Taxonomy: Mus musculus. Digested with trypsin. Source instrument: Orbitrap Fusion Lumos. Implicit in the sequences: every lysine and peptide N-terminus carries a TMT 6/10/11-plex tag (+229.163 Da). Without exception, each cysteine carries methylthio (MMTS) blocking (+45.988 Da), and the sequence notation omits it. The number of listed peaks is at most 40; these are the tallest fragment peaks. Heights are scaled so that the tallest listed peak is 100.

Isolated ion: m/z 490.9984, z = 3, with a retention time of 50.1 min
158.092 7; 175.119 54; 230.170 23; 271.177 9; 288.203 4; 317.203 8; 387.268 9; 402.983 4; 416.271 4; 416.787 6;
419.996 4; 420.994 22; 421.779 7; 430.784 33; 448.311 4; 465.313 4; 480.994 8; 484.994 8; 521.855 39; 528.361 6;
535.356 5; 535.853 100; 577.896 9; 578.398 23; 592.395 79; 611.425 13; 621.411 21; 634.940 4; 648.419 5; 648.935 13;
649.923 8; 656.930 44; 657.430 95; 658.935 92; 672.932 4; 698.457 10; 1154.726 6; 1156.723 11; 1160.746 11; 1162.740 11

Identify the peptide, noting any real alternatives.
SVKSPLLIR
Match confidence: 99%

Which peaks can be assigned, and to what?
175.12  y1
288.20  y2
611.43  y5
698.46  y6
528.36  y7(2+)
577.90  y8(2+)
317.20  b1
416.27  b2
387.27  b3(2+)
430.78  b4(2+)
535.85  b6(2+)
592.40  b7(2+)
648.94  b8(2+)
158.09  y1-17
271.18  y2-17
421.78  b4-18(2+)
484.99  prec-18(3+)
230.17  intact tag

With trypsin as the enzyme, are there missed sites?
1, on the C-terminal side of K3.

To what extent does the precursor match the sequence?
Compared with the calculated m/z (490.9973), the error amounts to +2.3 ppm.

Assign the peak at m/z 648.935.
You are looking at b8(2+) at m/z 648.935, which corresponds to the first 8 residues (SVKSPLLI), charge 2+.